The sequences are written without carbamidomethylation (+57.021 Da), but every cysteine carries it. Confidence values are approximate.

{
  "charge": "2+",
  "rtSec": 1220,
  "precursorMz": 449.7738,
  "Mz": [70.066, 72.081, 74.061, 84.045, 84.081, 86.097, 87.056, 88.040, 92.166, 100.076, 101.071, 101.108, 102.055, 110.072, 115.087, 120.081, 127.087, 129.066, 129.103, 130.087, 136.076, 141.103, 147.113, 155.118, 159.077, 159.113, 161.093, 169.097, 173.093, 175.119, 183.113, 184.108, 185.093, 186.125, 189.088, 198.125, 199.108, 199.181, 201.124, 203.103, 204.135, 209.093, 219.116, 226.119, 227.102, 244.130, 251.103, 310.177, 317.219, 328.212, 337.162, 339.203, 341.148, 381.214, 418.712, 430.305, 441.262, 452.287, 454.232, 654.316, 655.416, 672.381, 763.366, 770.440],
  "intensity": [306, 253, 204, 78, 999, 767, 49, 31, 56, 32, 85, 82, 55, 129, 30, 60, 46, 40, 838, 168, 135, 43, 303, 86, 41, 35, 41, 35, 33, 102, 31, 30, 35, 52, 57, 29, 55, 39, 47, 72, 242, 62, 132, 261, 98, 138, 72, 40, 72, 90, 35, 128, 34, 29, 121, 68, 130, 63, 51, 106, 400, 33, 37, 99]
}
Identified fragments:
y1 +K	147.113
y2 +G	204.135
y3 +L	317.219
y4 +L	430.305
y6 +PQ	655.416
y6^2+	328.212
y7 +D	770.440
b2 +KD	244.130
y1-18	129.103
y1-17	130.087
y2-18	186.125
b2-18	226.119
b2-17	227.102
b6-18^2+	339.203
a1	101.108
precursor-17^2+	441.262
internal DPQ	341.148
internal PQLL	452.287
internal DPQL	454.232
Imm-P	70.066
Imm-Q-17	84.045
Imm-K-17	84.081
Imm-L/I	86.097
Imm-D	88.040
Imm-Q	101.071
Candidate: KDPQLLGK - very high, 99%
Modified residues: none
Molecular formula: C40H71N11O12
Calculated mass: 897.5284 Da
Mass error: +5.2 ppm
Cleavages seen: 6 of 7
Observed mass: 897.533 Da
Residues whose order the peaks leave open: P3-Q4

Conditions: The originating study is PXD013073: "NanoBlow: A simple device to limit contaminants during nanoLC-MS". The analysed material came from Mus musculus. Digested with trypsin. The spectra come from Q Exactive, and fragmentation was by HCD.